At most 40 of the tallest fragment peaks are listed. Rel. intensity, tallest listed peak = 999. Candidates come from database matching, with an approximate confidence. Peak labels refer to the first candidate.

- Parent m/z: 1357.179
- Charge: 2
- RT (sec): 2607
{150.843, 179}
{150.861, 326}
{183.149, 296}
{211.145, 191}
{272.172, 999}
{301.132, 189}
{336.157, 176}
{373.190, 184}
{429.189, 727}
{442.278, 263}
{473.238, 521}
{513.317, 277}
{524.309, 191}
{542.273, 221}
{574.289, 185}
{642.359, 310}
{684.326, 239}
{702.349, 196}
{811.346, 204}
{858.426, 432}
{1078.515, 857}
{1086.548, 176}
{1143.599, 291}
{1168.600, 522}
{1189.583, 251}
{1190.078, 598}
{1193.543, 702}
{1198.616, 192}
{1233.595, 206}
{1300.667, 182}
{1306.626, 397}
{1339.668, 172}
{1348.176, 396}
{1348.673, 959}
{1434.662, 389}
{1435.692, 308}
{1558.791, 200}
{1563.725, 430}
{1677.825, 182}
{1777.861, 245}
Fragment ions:
524.31 y(4)
1168.60 y(9)
1558.79 y(12) +YNL
1086.55 y(18)++
301.13 b(2) +NW
429.19 b(3) +Q
542.27 b(4) +L
1198.62 y(20)-NH3++
1348.18 parent-H2O++
1348.67 parent-NH3++
Leading candidate: NWQLGTIQVDYNLPERFDLTYK [0.90]
Mods: none | Molecular formula: C125H185N31O37 | Bonds covered: 6 of 21 | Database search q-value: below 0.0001 | Protein: Threonine--tRNA ligase (thrS, F0RHF8) | Position in protein: 485-506 | Organism: Cellulophaga lytica | Observed mass: 2712.343 Da | Stretches of unproven order: N1-W2, G5-D10, Y11-L13, P14-D18, L19-K22

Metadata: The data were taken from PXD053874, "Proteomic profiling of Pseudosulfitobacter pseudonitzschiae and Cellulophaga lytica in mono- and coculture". Species in the dataset: Cellulophaga lytica and Pseudosulfitobacter pseudonitzschiae. Conditions of this sample: material: cells from agar colonies; medium: RMAR agar (1.2% agar). Proteolysis: trypsin. The spectra come from Orbitrap Exploris 480, and fragmentation was by HCD.